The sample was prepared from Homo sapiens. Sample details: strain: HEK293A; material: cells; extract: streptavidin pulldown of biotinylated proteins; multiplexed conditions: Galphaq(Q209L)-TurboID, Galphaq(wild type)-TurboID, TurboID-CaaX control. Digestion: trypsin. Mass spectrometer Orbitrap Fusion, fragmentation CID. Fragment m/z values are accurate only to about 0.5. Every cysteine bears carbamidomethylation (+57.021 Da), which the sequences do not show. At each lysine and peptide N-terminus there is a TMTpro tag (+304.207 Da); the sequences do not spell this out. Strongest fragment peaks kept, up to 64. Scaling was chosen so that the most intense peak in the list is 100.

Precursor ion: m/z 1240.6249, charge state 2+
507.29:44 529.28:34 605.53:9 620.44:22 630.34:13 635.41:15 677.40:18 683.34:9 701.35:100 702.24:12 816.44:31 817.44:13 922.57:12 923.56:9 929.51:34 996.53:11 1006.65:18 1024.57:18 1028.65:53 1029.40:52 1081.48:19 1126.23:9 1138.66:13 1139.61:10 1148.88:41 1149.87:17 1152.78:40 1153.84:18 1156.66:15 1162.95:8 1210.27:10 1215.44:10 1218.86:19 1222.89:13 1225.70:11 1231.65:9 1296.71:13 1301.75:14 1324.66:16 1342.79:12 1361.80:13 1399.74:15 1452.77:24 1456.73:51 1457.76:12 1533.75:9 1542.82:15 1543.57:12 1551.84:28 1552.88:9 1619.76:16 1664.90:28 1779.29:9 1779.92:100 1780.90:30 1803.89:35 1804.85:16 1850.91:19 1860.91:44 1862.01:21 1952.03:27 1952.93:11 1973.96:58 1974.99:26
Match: SDLGPSYGGWQVLDATPQER (confidence 99%)
Modifications: only the fixed ones
Chemical formula: C103[13C]7H167N27[15N]2O36
Calculated mass: 2479.2304 Da
Explained intensity: 75%
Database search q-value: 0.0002
Source protein: Protein-glutamine gamma-glutamyltransferase E (TGM3, Q08188)
Position in protein: 341-360
Observed mass: 2479.235 Da
What each peak is: [(507.29, "b2"), (529.28, "y4"), (620.44, "b3"), (630.34, "y5"), (677.40, "b4"), (683.34, "y6-H2O"), (701.35, "y6"), (702.24, "y6 isotope"), (816.44, "y7"), (817.44, "y7 isotope"), (929.51, "y8"), (996.53, "a7"), (1006.65, "b7-H2O"), (1024.57, "b7"), (1028.65, "y9"), (1081.48, "b8"), (1138.66, "b9 or y10-H2O"), (1156.66, "y10"), (1231.65, "precursor-H2O++"), (1296.71, "a10"), (1324.66, "b10"), (1342.79, "y11"), (1399.74, "y12"), (1452.77, "b11"), (1456.73, "y13"), (1457.76, "y13 isotope"), (1533.75, "b12-H2O"), (1551.84, "b12"), (1552.88, "b12 isotope"), (1619.76, "y14"), (1664.90, "b13"), (1779.92, "b14"), (1780.90, "b14 isotope"), (1803.89, "y16"), (1804.85, "y16 isotope"), (1850.91, "b15"), (1860.91, "y17"), (1862.01, "y17 isotope"), (1952.03, "b16"), (1952.93, "b16 isotope"), (1973.96, "y18"), (1974.99, "y18 isotope")]